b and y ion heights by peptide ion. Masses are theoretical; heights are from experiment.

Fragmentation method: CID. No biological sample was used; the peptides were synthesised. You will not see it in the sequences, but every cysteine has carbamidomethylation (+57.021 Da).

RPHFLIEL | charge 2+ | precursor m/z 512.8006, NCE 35
254.161:56 b2 | 261.145:6 y2 | 269.648:1 b4^2 | 326.190:5 b5^2 |
374.229:5 y3 | 382.732:15 b6^2 | 386.224:1 y6^2 | 391.220:4 b3 |
447.253:100 b7^2 | 487.313:1 y4 | 538.288:5 b4 | 634.381:2 y5 |
651.373:17 b5 | 764.457:38 b6 | 771.440:44 y6 | 868.493:1 y7 |
893.499:6 b7

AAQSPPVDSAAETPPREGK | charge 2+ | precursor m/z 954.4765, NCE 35
333.177:1 y3 | 358.172:2 b4 | 455.225:1 b5 | 489.278:1 y4 |
528.278:1 y10^2 | 552.278:1 b6 | 571.794:1 y11^2 | 586.331:2 y5 |
629.307:1 y12^2 | 651.346:4 b7 | 683.383:52 y6 | 727.368:3 y14^2 |
766.373:17 b8 | 775.894:100 y15^2 | 784.431:23 y7 | 819.410:28 y16^2 |
853.405:2 b9 | 881.424:2 b18^2 | 883.439:4 y17^2 | 913.474:7 y8 |
918.958:3 y18^2 | 924.442:4 b10 | 984.511:5 y9 | 995.479:2 b11 |
1055.548:3 y10 | 1124.522:8 b12 | 1142.580:35 y11 | 1225.570:13 b13 |
1257.607:8 y12 | 1322.622:1 b14 | 1356.675:1 y13 | 1419.675:1 b15 |
1453.728:8 y14 | 1550.781:16 y15 | 1575.776:1 b16 | 1637.813:4 y16 |
1704.819:2 b17 | 1761.840:1 b18

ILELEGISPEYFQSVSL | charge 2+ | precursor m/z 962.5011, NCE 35
318.202:1 y3 | 356.218:4 b3 | 405.234:2 y4 | 469.302:3 b4 |
533.293:3 y5 | 598.345:11 b5 | 655.366:19 b6 | 680.361:8 y6 |
768.450:59 b7 | 843.425:10 y7 | 855.482:28 b8 | 952.535:1 b9 |
972.467:1 y8 | 1069.520:58 y9 | 1081.578:8 b10 | 1156.552:100 y10 |
1244.641:8 b11 | 1269.636:5 y11 | 1326.658:26 y12 | 1391.709:6 b12 |
1455.700:6 y13 | 1519.768:7 b13 | 1568.784:2 y14 | 1606.800:1 b14 |
1697.827:1 y15

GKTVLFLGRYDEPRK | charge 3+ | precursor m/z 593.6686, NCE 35
186.124:6 b2 | 250.166:1 b5^2 | 265.158:1 y4^2 | 287.171:2 b3 |
303.214:1 y2 | 380.242:1 b7^2 | 386.240:3 b4 | 400.267:15 y3 |
404.203:1 y6^2 | 408.753:1 b8^2 | 482.254:2 y7^2 | 486.803:3 b9^2 |
499.324:3 b5 | 510.765:8 y8^2 | 529.309:8 y4 | 567.307:7 y9^2 |
568.335:2 b10^2 | 625.848:6 b11^2 | 640.841:22 y10^2 | 644.336:1 y5 |
646.392:2 b6 | 690.370:12 b12^2 | 697.383:33 y11^2 | 738.896:2 b13^2 |
746.917:51 y12^2 | 759.476:3 b7 | 797.441:100 y13^2 | 807.400:2 y6 |
816.498:2 b8 | 816.946:2 b14^2 | 861.489:1 y14^2 | 963.501:1 y7 |
972.599:1 b9 | 1020.522:1 y8 | 1135.662:1 b10 | 1250.689:1 b11 |
1379.732:1 b12

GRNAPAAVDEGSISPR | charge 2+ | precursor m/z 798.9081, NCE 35
272.172:3 y2 | 328.173:4 b3 | 359.204:3 y3 | 369.206:1 b8^2 |
399.210:28 b4 | 426.720:1 b9^2 | 472.288:2 y4 | 480.243:1 y9^2 |
491.241:1 b10^2 | 496.263:1 b5 | 551.280:1 y11^2 | 559.320:5 y5 |
563.268:1 b12^2 | 567.300:2 b6 | 599.807:3 y12^2 | 616.341:31 y6 |
619.810:1 b13^2 | 635.325:2 y13^2 | 638.337:4 b7 | 663.326:1 b14^2 |
692.347:1 y14^2 | 737.405:6 b8 | 745.384:98 y7 | 770.397:5 y15^2 |
852.432:100 b9 | 860.411:13 y8 | 959.479:8 y9 | 981.475:20 b10 |
1030.516:8 y10 | 1038.496:2 b11 | 1101.553:5 y11 | 1125.528:3 b12 |
1198.606:33 y12 | 1238.612:7 b13 | 1269.643:9 y13 | 1325.644:9 b14 |
1383.686:11 y14 | 1422.697:2 b15